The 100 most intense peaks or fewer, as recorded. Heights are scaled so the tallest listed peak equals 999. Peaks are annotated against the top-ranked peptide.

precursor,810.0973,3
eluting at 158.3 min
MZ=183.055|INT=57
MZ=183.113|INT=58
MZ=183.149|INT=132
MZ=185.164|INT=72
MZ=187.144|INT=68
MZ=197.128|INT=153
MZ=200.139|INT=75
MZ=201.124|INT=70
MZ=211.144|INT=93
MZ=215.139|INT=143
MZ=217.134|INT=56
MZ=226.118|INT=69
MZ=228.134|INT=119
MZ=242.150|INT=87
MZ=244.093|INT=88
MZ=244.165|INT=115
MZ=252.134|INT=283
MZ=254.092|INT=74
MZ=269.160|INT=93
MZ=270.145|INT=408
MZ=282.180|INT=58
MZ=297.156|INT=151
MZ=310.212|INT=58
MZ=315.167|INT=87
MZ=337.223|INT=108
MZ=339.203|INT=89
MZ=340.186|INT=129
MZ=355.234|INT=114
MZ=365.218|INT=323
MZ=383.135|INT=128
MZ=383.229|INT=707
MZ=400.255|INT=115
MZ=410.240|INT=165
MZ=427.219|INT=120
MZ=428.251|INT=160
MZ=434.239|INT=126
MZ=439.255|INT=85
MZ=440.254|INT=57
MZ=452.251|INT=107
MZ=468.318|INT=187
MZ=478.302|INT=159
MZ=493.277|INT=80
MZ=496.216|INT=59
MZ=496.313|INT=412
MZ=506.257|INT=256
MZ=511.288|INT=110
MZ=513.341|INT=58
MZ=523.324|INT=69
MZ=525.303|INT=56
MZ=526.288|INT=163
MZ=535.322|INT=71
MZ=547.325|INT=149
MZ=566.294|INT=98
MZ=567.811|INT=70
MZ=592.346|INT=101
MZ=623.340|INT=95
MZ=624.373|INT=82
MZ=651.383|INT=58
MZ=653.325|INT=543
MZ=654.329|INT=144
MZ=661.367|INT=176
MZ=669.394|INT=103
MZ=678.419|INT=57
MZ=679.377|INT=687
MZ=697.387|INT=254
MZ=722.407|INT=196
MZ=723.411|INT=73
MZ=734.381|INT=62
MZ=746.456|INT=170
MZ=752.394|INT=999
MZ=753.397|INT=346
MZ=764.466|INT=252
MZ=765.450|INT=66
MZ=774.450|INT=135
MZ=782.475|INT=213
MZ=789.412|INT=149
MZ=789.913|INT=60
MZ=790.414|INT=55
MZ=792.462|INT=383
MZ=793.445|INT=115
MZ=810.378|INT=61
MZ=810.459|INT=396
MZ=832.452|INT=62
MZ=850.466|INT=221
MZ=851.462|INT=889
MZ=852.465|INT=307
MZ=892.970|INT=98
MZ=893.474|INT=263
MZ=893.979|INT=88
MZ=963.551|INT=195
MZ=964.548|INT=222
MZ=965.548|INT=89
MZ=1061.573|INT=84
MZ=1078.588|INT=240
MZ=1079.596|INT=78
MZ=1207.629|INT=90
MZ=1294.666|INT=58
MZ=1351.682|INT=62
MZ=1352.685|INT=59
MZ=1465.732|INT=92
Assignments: 506.257 -> y4; 653.325 -> y5; 752.394 -> y6; 851.462 -> y7; 964.548 -> y8; 1078.588 -> y9; 1207.629 -> y10; 1294.666 -> y11; 1351.682 -> y12; 1465.732 -> y13; 197.128 -> b2; 310.212 -> b3; 439.255 -> b4; 526.288 -> b5; 623.340 -> b6; 722.407 -> b7; 793.445 -> b8; 850.466 -> b9; 963.551 -> b10; 734.381 -> y6-18; 832.452 -> b9-18; 765.450 -> a8; 228.134 -> internal VAG; 242.150 -> internal AGL; 340.186 -> internal PLE; 427.219 -> internal PLES; 654.329 -> y5 M+1; 723.411 -> b7 M+1; 753.397 -> y6 M+1; 852.465 -> y7 M+1; 965.548 -> y8 M+1; 1079.596 -> y9 M+1; 1352.685 -> y12 M+1
Top candidate: VPLESPVAGLNGSENLVVFTTER, confident, 99%
PTMs: none
Formula: C107H174N28O36
Monoisotopic mass: 2427.2646 Da
Matched intensity: 39%
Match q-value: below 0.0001
Source protein: Aspartokinase/homoserine dehydrogenase (CT2030, Q8KAX1)
Position in protein: 762-784
Organism: Chlorobaculum tepidum
Order not fixed by the main ion series: V1-P2, T20-R23

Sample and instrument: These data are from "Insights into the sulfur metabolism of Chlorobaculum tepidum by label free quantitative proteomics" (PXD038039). The sample analysed here came from Chlorobaculum tepidum TLS. Sample details: material: whole cell lysate; time: 20 hours post incubation. Peptides were produced with trypsin as the protease. Fragmentation mode: HCD.